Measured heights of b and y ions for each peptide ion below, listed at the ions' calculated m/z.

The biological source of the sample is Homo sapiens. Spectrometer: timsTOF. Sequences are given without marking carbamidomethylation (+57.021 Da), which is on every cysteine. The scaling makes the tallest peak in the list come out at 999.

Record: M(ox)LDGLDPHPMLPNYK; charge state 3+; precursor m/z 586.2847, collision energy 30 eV
[521.2719]=687 <y4>,
[546.2592]=929 <b5>,
[548.7841]=999 <y9++>,
[606.2975]=562 <y10++>,
[634.3559]=546 <y5>,
[661.2861]=390 <b6>,
[765.3964]=882 <y6>,
[862.4492]=460 <y7>

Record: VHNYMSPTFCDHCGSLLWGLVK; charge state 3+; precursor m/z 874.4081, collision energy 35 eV
[237.1346]=480 <b2>,
[351.1775]=615 <b3>,
[514.2408]=448 <b4>,
[635.3423]=762 <y11++>,
[715.4501]=256 <y6>,
[732.3134]=468 <b6>,
[896.9291]=500 <y15++>,
[945.4555]=538 <y16++>,
[988.9715]=653 <y17++>,
[1054.4917]=743 <y18++>,
[1132.6183]=359 <y10>,
[1136.0234]=416 <y19++>,
[1193.0449]=999 <y20++>

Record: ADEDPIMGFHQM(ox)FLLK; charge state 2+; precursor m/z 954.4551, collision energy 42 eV
[528.1936]=725 <b5>,
[641.2777]=999 <b6>,
[772.3182]=382 <b7>,
[795.4433]=598 <y6>,
[976.4081]=568 <b9>,
[1079.5707]=735 <y8>,
[1113.4669]=705 <b10>,
[1136.5922]=255 <y9>

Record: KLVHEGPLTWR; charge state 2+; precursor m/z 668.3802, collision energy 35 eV
[462.2459]=784 <y3>,
[478.3136]=517 <b4>,
[607.3562]=999 <b5>,
[664.3777]=261 <b6>,
[672.3828]=436 <y5>,
[729.4042]=500 <y6>,
[858.4468]=720 <y7>,
[995.5057]=308 <y8>,
[1094.5741]=366 <y9>

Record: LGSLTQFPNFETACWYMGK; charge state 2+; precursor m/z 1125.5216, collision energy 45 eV
[335.1747]=951 <y3>,
[498.2381]=554 <y4>,
[600.3351]=626 <b6>,
[684.3174]=903 <y5>,
[747.4036]=999 <b7>,
[844.3480]=782 <y6>,
[844.4564]=505 <b8>,
[915.3851]=554 <y7>,
[958.4993]=385 <b9>,
[1145.4755]=698 <y9>,
[1406.5868]=325 <y11>,
[1406.6951]=349 <b13>,
[1503.6395]=554 <y12>